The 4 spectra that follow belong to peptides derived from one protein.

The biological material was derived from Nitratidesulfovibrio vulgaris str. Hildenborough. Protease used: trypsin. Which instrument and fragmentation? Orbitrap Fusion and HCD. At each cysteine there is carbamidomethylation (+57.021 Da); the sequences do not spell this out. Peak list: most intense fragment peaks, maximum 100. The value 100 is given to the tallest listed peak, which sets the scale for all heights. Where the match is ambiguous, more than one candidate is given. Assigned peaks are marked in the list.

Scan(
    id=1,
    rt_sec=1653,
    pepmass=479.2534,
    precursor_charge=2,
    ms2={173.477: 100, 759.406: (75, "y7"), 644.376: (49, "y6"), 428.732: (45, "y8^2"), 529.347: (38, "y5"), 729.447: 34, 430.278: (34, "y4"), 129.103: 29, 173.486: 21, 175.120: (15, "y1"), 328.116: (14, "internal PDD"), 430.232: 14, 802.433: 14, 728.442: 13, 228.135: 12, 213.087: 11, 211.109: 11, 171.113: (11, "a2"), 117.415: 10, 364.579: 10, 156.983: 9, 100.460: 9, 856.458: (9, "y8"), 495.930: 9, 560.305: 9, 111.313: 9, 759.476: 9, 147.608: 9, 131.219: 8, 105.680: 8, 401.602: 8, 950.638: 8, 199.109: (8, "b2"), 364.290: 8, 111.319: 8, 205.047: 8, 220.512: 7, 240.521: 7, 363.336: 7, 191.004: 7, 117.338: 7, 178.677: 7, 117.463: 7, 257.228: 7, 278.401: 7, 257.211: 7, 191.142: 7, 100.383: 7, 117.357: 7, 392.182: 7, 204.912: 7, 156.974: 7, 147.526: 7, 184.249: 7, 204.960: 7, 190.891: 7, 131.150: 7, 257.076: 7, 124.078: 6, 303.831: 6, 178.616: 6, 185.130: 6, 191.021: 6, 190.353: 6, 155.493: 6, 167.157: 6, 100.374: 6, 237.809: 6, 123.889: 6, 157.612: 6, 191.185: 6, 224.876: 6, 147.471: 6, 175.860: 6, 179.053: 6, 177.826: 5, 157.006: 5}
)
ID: TPDDVAALR (prob. 0.99)

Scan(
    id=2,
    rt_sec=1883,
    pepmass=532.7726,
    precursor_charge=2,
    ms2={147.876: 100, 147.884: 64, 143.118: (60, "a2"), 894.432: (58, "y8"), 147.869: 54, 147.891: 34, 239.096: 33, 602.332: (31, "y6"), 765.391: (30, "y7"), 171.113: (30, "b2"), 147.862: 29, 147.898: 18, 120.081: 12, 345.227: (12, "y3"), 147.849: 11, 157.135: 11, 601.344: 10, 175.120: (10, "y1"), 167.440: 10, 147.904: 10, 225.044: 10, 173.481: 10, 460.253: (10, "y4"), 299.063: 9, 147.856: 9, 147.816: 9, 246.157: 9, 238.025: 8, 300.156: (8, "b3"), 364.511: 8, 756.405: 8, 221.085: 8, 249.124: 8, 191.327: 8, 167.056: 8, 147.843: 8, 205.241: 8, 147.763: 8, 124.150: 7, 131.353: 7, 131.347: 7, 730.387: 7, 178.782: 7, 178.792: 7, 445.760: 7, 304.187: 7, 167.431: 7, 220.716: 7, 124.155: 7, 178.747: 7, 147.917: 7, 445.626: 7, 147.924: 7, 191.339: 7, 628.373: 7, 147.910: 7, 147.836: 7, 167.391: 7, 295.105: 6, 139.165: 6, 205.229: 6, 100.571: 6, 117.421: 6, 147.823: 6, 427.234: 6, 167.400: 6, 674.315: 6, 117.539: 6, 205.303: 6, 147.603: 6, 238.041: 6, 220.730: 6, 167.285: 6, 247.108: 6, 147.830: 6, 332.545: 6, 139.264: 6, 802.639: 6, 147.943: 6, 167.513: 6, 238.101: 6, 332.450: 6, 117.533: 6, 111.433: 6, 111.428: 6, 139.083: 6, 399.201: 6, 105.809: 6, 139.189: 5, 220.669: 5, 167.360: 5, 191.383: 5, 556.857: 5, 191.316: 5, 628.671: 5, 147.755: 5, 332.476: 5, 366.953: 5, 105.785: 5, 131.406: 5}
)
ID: AVEYAADLGR (prob. 0.99)

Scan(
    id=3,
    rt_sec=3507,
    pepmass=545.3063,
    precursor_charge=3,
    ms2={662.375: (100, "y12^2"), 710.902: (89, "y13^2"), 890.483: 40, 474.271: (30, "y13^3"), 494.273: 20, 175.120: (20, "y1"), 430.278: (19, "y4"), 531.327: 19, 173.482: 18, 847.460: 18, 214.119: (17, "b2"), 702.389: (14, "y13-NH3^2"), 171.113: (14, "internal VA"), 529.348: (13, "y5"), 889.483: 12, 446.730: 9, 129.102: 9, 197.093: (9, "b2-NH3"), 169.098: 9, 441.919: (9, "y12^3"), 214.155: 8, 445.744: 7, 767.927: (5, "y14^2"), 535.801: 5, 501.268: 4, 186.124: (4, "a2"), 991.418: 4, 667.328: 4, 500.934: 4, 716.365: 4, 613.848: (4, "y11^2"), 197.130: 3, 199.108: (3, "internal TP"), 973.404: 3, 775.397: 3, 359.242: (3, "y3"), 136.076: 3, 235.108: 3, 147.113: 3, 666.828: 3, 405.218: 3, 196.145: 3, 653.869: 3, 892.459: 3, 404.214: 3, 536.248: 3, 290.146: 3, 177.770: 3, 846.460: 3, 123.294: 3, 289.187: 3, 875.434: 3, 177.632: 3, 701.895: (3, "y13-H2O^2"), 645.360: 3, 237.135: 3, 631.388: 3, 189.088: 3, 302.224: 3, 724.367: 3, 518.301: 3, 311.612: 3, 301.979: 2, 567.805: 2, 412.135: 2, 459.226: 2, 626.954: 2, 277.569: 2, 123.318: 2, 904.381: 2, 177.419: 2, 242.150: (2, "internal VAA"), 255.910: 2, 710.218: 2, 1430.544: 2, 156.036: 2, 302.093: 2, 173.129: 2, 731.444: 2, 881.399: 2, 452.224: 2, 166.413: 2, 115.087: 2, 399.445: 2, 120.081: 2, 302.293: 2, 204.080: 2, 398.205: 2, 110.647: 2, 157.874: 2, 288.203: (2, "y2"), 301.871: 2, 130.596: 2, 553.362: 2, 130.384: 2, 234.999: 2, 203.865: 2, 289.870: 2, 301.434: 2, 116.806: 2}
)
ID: VNPPLRTPDDVAALR (prob. 0.99)

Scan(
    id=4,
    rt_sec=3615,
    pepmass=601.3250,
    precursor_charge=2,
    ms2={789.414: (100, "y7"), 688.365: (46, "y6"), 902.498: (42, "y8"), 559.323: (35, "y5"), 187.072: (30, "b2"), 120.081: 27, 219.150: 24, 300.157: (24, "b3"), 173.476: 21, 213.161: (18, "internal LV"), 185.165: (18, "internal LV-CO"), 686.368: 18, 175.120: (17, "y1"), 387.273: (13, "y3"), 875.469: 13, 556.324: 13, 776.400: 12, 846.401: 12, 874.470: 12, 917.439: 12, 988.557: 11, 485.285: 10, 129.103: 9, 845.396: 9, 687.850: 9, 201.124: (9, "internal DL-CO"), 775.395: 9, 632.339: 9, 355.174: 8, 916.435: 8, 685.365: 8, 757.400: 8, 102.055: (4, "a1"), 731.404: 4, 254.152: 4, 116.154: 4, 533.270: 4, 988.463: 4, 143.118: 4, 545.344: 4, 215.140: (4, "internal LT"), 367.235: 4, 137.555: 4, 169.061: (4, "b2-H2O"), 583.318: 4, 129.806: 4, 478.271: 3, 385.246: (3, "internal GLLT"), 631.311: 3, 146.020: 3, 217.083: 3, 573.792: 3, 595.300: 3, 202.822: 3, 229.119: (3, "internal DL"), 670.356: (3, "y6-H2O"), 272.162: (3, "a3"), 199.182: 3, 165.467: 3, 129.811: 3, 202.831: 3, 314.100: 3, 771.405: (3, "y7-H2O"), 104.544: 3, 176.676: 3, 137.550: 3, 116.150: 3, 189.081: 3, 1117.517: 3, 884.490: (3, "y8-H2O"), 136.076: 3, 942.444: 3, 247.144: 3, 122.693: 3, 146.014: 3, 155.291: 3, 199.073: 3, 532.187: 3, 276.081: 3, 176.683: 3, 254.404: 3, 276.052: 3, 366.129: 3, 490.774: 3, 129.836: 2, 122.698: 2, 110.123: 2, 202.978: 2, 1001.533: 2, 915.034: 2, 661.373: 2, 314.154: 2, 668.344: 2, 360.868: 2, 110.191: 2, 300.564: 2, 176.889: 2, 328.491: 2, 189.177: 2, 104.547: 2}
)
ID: EGLLTEGDLVR (prob. 0.99)

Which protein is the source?
Dihydroorotase (pyrC, Q727F3).

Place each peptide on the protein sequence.
AVEYAADLGR (166-175), VNPPLRTPDDVAALR (278-292), TPDDVAALR (284-292), EGLLTEGDLVR (342-352).

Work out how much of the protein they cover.
36 of 422 residues, which is 9%.